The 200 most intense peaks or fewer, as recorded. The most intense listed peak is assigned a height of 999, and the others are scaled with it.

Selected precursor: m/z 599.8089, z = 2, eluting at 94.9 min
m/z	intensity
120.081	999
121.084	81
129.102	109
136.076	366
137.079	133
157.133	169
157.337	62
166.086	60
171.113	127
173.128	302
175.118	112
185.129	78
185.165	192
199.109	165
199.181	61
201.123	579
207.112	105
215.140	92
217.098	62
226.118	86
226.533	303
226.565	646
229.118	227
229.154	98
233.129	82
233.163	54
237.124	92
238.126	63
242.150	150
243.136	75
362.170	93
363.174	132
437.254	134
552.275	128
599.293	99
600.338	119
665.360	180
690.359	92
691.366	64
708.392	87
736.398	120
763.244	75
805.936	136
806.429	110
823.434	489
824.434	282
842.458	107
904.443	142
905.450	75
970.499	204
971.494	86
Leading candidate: DLFSAIDVYR [0.99]
Modified residues: none
Elemental formula: C55H83N13O17
Precursor mass error: +0.2 ppm
Explained intensity: 49%
Cleavages seen: 7 of 9
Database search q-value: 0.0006
Protein match: Glycosyl transferase family 1 (CBS1_00240, A0ABX5QPF0)
Location: 236-245
Taxon: Fervidobacterium changbaicum
Precursor neutral mass: 1197.603 Da
Fragment ions:
- y1, 175.118
- y3, 437.254
- y4, 552.275
- y5, 665.360
- y6, 736.398
- y7, 823.434
- y8, 970.499
- b2, 229.118
- a2, 201.123
- int. AI-CO, 157.133
- int. AI, 185.129
- Imm-F, 120.081
- Imm-Y, 136.076
- Imm-F iso1, 121.084
- y7 iso1, 824.434
- y8 iso1, 971.494

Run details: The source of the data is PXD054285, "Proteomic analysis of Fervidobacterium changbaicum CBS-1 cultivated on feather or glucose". The material is from Fervidobacterium changbaicum. Sample conditions: strain: CBS-1; genome: CP026721. Protease: trypsin. Source instrument: Orbitrap Exploris 480.